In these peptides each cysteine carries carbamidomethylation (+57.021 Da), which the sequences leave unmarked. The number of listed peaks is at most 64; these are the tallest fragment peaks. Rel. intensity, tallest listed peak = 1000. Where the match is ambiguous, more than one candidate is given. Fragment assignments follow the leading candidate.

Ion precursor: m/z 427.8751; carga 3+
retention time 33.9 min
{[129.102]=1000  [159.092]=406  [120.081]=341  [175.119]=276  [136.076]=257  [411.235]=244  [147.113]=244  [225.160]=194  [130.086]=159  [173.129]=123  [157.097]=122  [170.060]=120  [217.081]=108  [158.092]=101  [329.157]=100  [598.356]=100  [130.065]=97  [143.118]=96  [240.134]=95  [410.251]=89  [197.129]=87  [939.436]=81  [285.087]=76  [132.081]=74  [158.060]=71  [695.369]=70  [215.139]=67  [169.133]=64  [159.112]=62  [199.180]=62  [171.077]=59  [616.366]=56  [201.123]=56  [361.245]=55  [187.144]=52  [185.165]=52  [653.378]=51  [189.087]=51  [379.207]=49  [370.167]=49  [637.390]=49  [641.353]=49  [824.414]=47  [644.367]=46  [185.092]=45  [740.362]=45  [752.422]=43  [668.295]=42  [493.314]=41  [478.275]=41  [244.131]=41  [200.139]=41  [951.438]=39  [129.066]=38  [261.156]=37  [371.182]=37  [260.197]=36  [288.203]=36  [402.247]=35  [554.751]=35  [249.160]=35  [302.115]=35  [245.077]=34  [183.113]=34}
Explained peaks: 147.113 y1 +K, 493.314 y4 +FAK, 695.369 y6 +SD, 824.414 y7 +E, 939.436 y8 +D, 157.097 b2 +GV, 130.086 y1-NH3, 554.751 y9-NH3^2+, 129.102 a2, 120.081 immonium F, 159.092 immonium W
Best hit: GVWDESDFAKK, probability 99%
Modifications: none
Precursor error: -0.2 ppm
Explained intensity: 39%
Bonds covered: 6 of 10

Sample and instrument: Conditions of this sample: organism: Metallosphaera javensis; material: whole cells; treatment: none (host monoculture). Protein cleavage by trypsin. The spectra come from Orbitrap Exploris 480, and fragmentation was by HCD.